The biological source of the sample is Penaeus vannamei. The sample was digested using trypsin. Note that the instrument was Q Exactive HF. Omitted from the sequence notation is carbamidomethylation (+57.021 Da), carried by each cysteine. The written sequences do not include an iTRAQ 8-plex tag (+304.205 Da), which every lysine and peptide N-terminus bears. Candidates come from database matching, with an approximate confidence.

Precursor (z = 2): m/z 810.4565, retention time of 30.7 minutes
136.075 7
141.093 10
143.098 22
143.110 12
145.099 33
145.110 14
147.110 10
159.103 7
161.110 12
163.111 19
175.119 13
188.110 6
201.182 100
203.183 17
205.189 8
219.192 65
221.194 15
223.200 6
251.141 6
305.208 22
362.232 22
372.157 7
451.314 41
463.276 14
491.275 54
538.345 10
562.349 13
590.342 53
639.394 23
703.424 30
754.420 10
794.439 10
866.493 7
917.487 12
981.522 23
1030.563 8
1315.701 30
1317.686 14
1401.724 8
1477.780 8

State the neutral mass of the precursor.
The value is 1618.898 Da, the product of (m/z − 1.00728) and 2.

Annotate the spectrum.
{"451.314": "y1 +K", "538.345": "y2 +S", "639.394": "y3 +T", "754.420": "y4 +D", "917.487": "y5 +Y", "1030.563": "y6 +I", "362.232": "b1 +G", "491.275": "b2 +E", "590.342": "b3 +V", "703.424": "b4 +I", "866.493": "b5 +Y", "981.522": "b6 +D", "463.276": "a2", "562.349": "a3", "136.075": "imm Y", "305.208": "tag ion"}

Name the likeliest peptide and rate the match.
  GEVIYDTSK | 0.99

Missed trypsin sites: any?
No site was missed.

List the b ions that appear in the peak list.
b1, b2, b3, b4, b5 and b6.

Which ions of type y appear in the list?
y1, y2, y3, y4, y5 and y6.

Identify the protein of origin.
GDP-L-fucose synthase (C7M84_003428, A0A3R7MB09), residues 259 to 267.